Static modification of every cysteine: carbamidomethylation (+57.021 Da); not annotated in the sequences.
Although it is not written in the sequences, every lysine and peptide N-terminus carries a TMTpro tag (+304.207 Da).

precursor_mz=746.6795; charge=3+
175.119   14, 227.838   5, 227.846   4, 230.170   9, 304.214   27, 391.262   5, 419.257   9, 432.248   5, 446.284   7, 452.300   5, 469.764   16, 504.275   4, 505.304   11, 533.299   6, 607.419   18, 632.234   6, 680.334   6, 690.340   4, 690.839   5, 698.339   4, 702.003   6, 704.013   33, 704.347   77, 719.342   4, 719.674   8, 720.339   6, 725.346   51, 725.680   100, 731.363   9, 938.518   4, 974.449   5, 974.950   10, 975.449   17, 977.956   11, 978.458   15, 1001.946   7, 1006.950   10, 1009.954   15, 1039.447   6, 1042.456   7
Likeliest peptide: NNM[+15.9949]DENM[+15.9949]DESDKR
Match confidence: 0.99
Other contenders: none in contention
PTMs: oxidation on M3 and oxidation on M7
Molecular formula: C75[13C]14H146N22[15N]4O36S2
Monoisotopic mass: 2237.0186 Da
Precursor error: -0.8 ppm
Intensity explained: 49%
Backbone bonds with an ion: 6 of 12
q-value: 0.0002
Protein's organism: Homo sapiens
Marked peaks: 175.119 (y1) | 304.214 (y2++) | 391.262 (a1) | 419.257 (b1) | 469.764 (y5++) | 505.304 (a2) | 533.299 (b2) | 607.419 (y2) | 680.334 (b3) | 725.346 (p-CH4SO+++) | 725.680 (p-CH4SO+++ iso1) | 731.363 (b4-CH4SO) | 938.518 (y5) | 974.449 (b6-CH4SO)

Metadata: Organism(s): Homo sapiens. The sample: method: TMTpro 18-plex, Orbitrap HCD MS2. Proteolysis was carried out with trypsin. The peptide ions were fragmented by HCD.